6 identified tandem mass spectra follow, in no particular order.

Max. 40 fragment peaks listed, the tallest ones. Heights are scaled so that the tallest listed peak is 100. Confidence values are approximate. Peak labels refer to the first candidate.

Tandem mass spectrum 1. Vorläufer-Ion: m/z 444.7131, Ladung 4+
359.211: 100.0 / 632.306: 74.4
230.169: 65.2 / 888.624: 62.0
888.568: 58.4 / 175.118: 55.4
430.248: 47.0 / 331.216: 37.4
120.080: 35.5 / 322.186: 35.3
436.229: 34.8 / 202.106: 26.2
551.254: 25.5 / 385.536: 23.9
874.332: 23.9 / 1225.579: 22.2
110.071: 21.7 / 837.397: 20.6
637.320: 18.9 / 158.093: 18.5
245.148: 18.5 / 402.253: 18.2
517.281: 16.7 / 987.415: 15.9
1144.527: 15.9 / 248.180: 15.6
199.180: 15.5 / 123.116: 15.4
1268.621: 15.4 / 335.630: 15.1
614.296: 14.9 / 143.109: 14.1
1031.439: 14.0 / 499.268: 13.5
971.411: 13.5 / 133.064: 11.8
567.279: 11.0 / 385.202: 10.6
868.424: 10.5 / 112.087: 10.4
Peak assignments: 175.118 is y1 +R | 322.186 is y2 +F | 436.229 is y3 +N | 551.254 is y4 +D | 1031.439 is y8 | 1144.527 is y9 +I | 359.211 is b1 +[TMT6plex]-E | 430.248 is b2 +A | 517.281 is b3 +S | 632.306 is b4 +D | 1225.579 is b9 | 158.093 is y1-NH3 | 499.268 is b3-H2O | 614.296 is b4-H2O | 331.216 is a1 | 402.253 is a2 | 112.087 is imm R-NH3 | 120.080 is imm F | 230.169 is tag ion
Potential peptides:
1) [TMT6plex]-EASDIILTDDNFR, carrying a calcium ion in place of two protons (+37.947 Da) at an undetermined site (90%)
Protein's organism: Nematostella vectensis

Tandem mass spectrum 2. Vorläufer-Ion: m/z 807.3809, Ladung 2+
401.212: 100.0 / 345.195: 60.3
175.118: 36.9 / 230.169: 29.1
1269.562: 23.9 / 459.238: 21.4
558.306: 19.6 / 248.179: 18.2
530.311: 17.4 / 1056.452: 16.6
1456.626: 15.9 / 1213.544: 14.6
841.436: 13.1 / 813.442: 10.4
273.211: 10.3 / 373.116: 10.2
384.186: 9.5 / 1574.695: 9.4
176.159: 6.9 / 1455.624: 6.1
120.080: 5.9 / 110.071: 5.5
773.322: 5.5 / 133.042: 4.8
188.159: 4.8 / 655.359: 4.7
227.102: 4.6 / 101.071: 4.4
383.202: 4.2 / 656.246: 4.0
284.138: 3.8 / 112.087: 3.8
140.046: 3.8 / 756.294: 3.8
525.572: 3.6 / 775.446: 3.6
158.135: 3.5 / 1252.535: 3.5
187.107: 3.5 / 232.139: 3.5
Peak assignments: 175.118 is y1 +R | 401.212 is y3 +PE | 773.322 is y6 +PC[Carbamidomethyl]D | 1056.452 is y8 +PW | 1269.562 is y10 +NV | 345.195 is b1 +[TMT6plex]-N[Deamidated] | 459.238 is b2 +N | 558.306 is b3 +V | 655.359 is b4 +P | 841.436 is b5 +W | 1213.544 is b8 +PC[Carbamidomethyl]D | 383.202 is y3-H2O | 384.186 is y3-NH3 | 756.294 is y6-NH3 | 1252.535 is y10-NH3 | 530.311 is a3 | 813.442 is a5 | 227.102 is internal PE | 284.138 is internal PW | 373.116 is internal PC[Carbamidomethyl]D | 656.246 is internal PWPC[Carbamidomethyl]D | 112.087 is imm R-NH3 | 133.042 is imm C(cam) | 230.169 is tag ion
Potential peptides:
1) [TMT6plex]-N[Deamidated]NVPWPC[Carbamidomethyl]DPER (99%)
Modified residues: a TMT 6/10/11-plex tag on the N-terminus, deamidation on N1 and carbamidomethylation on C7 | Mass error: -2.1 ppm | Protein's organism: Nematostella vectensis

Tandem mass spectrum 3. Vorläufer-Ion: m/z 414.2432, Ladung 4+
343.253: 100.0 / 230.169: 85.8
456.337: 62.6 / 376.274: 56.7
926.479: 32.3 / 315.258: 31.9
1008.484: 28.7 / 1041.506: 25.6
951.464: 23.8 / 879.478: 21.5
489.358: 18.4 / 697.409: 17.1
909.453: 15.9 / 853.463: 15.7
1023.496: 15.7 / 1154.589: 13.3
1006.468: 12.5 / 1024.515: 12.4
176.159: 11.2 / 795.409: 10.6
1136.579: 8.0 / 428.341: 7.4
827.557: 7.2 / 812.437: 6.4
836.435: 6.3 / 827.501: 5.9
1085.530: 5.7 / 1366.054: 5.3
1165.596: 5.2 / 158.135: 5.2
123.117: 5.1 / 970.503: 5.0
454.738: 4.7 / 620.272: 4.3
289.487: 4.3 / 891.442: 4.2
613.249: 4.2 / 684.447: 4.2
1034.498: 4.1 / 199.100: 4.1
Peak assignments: 376.274 is y1 +K[TMT6plex] | 489.358 is y2 +L | 970.503 is y6 | 1085.530 is y7 +D | 343.253 is b1 +[TMT6plex]-I | 456.337 is b2 +L | 684.447 is b4 +LD | 951.464 is b6 +ND[Cation:Ca] | 1165.596 is b8 +TL | 1034.498 is b7-H2O | 315.258 is a1 | 428.341 is a2 | 230.169 is tag ion
Potential peptides:
1) [TMT6plex]-ILLDNDTLLK[TMT6plex] and a calcium ion in place of two protons (+37.947 Da), position not fixed by the fragments (90%)

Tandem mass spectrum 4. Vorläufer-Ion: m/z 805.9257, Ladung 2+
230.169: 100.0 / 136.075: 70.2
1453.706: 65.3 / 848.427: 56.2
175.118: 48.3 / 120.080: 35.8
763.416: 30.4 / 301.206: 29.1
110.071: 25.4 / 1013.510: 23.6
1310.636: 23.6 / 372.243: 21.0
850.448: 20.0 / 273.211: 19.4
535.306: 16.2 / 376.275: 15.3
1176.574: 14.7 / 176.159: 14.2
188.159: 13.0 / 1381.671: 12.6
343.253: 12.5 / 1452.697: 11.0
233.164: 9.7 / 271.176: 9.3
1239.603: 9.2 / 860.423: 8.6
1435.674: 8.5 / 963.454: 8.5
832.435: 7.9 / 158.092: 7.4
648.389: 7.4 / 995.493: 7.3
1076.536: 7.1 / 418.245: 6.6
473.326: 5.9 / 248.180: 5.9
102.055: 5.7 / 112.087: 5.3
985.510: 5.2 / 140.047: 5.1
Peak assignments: 175.118 is y1 +R | 848.427 is y6 | 963.454 is y7 +D | 1076.536 is y8 +L | 1239.603 is y9 +Y | 1310.636 is y10 +A | 301.206 is b1 +[TMT6plex]-A | 372.243 is b2 +A | 535.306 is b3 +Y | 648.389 is b4 +L | 763.416 is b5 +D | 850.448 is b6 +S | 1013.510 is b7 +Y | 1176.574 is b8 +Y | 158.092 is y1-NH3 | 271.176 is y2-NH3 | 418.245 is y3-NH3 | 832.435 is b6-H2O | 995.493 is b7-H2O | 273.211 is a1 | 985.510 is a7 | 112.087 is imm R-NH3 | 120.080 is imm F | 136.075 is imm Y | 230.169 is tag ion
Potential peptides:
1) [TMT6plex]-AAYLDSYYFLR (99%)
Modified residues: a TMT 6/10/11-plex tag on the N-terminus | Mass error: +1.6 ppm | Protein's organism: Nematostella vectensis | Peptide ends: one end was not made by the enzyme

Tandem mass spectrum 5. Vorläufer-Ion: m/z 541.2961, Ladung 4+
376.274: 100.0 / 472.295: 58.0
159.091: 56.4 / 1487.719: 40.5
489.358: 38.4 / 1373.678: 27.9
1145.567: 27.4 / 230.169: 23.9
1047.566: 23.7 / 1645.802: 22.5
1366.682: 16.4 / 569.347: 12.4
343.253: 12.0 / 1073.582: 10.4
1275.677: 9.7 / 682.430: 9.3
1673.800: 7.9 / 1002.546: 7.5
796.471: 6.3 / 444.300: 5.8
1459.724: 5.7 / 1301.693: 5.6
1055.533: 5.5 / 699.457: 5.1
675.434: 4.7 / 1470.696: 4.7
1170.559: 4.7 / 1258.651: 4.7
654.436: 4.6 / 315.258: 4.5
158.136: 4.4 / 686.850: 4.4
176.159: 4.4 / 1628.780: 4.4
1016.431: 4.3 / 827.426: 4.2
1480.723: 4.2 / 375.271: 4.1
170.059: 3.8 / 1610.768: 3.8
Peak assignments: 376.274 is y1 +K[TMT6plex] | 489.358 is y2 +I | 675.434 is y3 +W | 1170.559 is y7 | 1366.682 is y9 +PV | 1480.723 is y10 +N | 343.253 is b1 +[TMT6plex]-L | 472.295 is b2 +E | 569.347 is b3 +P | 682.430 is b4 +L | 796.471 is b5 +N | 1145.567 is b8 +PVD[Cation:K] | 1258.651 is b9 +L | 1373.678 is b10 +D | 1487.719 is b11 +N | 1673.800 is b12 +W | 1470.696 is b11-NH3 | 315.258 is a1 | 444.300 is a2 | 654.436 is a4 | 1459.724 is a11 | 1645.802 is a12 | 159.091 is imm W | 230.169 is tag ion
Potential peptides:
1) [TMT6plex]-LEPLNPVDLDNWIK[TMT6plex] + a potassium ion in place of a proton (+37.956 Da) (site open) (90%)
Protein's organism: Nematostella vectensis

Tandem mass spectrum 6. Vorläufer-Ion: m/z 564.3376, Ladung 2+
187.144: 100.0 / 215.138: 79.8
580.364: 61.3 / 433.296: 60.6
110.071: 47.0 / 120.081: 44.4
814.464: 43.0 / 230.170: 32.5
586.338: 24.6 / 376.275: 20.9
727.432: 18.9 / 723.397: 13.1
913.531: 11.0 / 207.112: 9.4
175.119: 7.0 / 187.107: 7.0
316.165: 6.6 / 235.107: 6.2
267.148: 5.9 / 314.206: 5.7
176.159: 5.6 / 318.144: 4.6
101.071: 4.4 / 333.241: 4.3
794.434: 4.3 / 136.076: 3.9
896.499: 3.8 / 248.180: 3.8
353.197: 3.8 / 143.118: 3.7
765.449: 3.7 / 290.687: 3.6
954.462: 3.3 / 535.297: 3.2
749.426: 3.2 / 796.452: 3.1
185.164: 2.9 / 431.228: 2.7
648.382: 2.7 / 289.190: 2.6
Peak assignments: 376.275 is y1 +K[TMT6plex] | 433.296 is y2 +G | 580.364 is y3 +F | 727.432 is y4 +F | 814.464 is y5 +S | 913.531 is y6 +V | 215.138 is b2 +TL | 314.206 is b3 +V | 796.452 is y5-H2O | 896.499 is y6-NH3 | 187.144 is a2 | 187.107 is internal VS | 207.112 is internal SF-CO | 235.107 is internal SF | 120.081 is imm F | 230.170 is tag ion
Potential peptides:
1) TLVSFFGK[TMT6plex] (99%)
Modified residues: a TMT 6/10/11-plex tag on K8 | Mass error: +1.5 ppm | Protein's organism: Nematostella vectensis

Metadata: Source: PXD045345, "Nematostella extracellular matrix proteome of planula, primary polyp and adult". Sample species: Nematostella vectensis. The peptides result from digestion with trypsin. These spectra were measured on Q Exactive.